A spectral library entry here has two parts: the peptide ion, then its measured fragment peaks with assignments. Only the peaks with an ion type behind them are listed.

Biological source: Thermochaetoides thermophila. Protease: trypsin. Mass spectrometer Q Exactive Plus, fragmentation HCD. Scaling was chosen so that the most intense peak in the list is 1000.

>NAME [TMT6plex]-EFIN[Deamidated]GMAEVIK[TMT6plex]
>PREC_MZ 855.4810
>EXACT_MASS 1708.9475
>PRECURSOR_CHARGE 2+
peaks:
(1351.751 110) y10
(1334.689 121) b10
(1221.598 152) b9
(1204.673 88) y9
(1122.526 195) b8
(1091.594 512) y8
(993.485 88) b7
(976.568 913) y7
(846.975 116) precursor-H2O^2+ isotope
(846.476 84) precursor-H2O^2+
(791.415 101) b5
(788.505 105) y5
(734.391 1000) b4
(717.472 77) y4
(619.364 359) b3
(591.370 112) a3
(588.425 147) y3
(506.279 435) b2
(489.358 242) y2
(376.274 592) y1
(359.211 288) b1
(331.217 86) a1
(230.169 716) intact tag
(120.080 157) Imm-F
//
Certainty: high, 99%

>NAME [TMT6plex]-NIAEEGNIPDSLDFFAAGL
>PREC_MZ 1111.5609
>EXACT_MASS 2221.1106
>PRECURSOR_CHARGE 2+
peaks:
(1597.785 46) b13
(1282.643 48) b10
(1070.566 1000) b8
(1052.548 44) b8-H2O
(1042.570 80) a8
(957.482 804) b7
(929.485 95) a7
(843.440 66) b6
(786.420 171) b5
(675.298 120) internal PDSLDF
(657.376 123) b4
(528.333 107) b3
(528.227 392) internal PDSLD
(429.299 60) a2
(366.178 51) internal FFA
(344.212 63) b1
(300.117 62) internal PDS
(295.143 44) internal FF
(230.169 62) intact tag
(132.101 52) y1
(120.080 127) Imm-F
//
Certainty: high, 99%

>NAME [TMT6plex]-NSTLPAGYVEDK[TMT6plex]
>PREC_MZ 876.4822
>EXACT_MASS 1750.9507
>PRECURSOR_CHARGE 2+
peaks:
(1408.750 78) y11
(1376.684 173) b11
(1321.719 69) y10
(1220.670 121) y9
(1132.616 54) b9
(1107.585 1000) y8
(1033.549 100) b8
(1010.531 73) y7
(939.499 155) y6
(882.477 69) y5
(870.489 77) b7
(867.972 218) precursor-NH3^2+
(867.475 116) precursor-H2O^2+
(813.469 96) b6
(742.426 56) b5
(719.411 99) y4
(645.375 706) b4
(627.365 117) b4-H2O
(620.343 184) y3
(617.381 203) a4
(532.291 615) b3
(514.281 98) b3-H2O
(504.296 107) a3
(491.301 165) y2
(431.244 173) b2
(403.249 62) a2
(376.274 565) y1
(344.212 201) b1
(230.170 498) intact tag
//
Certainty: high, 99%

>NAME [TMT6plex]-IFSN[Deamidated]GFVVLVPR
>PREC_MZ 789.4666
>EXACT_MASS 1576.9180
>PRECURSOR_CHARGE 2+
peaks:
(1235.677 435) y11
(1207.690 176) b9
(1094.607 262) b8
(1088.609 206) y10
(1001.577 205) y9
(995.538 310) b7
(896.470 220) b6
(886.549 1000) y8
(692.380 629) b4
(490.322 189) b2
(343.253 382) b1
(315.258 275) a1
(272.171 238) y2
(255.145 181) y2-NH3
(230.170 748) intact tag
(120.080 387) Imm-F
//
Certainty: high, 99%

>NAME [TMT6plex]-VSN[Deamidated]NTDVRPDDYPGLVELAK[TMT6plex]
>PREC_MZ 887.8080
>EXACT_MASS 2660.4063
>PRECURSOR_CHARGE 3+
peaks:
(1218.729 297) y9
(1066.062 312) y17^2+
(1055.665 167) y8
(901.005 1000) y14^2+
(861.414 696) b6
(722.348 506) b11^2+
(689.437 96) y4
(664.836 188) b10^2+
(560.394 102) y3
(531.296 413) b3
(447.312 122) y2
(376.275 241) y1
(329.237 249) b1
(301.243 116) a1
(230.169 426) intact tag
//
Certainty: high, 98%